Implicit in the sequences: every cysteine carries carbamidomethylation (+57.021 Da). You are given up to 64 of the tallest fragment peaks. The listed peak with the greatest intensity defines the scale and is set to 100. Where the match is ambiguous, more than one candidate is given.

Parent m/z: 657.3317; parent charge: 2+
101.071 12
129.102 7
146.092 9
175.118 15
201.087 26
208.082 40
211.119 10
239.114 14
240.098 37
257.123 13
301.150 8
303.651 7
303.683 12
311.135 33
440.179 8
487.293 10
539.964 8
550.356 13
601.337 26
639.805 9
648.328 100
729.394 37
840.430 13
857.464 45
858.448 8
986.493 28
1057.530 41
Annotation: 175.118 [y1] | 487.293 [y4] | 601.337 [y5] | 729.394 [y6] | 857.464 [y7] | 986.493 [y8] | 1057.530 [y9] | 257.123 [b2] | 840.430 [y7-NH3] | 239.114 [b2-H2O] | 240.098 [b2-NH3] | 311.135 [b3-NH3] | 440.179 [b4-NH3] | 101.071 [a1] | 648.328 [prec-H2O 2+] | 201.087 [internal-AE]
Best match: QQAEQQNAQLR - near certain
Molecular formula: C52H88N20O20
Cleavages seen: 7 of 10
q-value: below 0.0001
Neutral mass: 1312.649 Da
Stretches of unproven order: A8-L10

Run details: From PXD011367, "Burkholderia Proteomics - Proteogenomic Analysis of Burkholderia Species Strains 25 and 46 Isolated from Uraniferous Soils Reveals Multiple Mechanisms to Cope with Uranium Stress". Species sampled: Burkholderia sp. H5.7(2011). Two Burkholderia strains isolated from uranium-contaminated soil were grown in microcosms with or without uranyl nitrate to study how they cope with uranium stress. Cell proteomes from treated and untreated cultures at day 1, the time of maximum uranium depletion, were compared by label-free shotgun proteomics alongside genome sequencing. Sample conditions: strain: SRS-46; genome: SAMN08567954; material: cells; treatment: uranyl nitrate; dose: 1000 µM uranium; time: 1 day; medium: 4 M medium with 0.04% yeast extract. Proteins were proteolysed with trypsin. Measured on Q Exactive.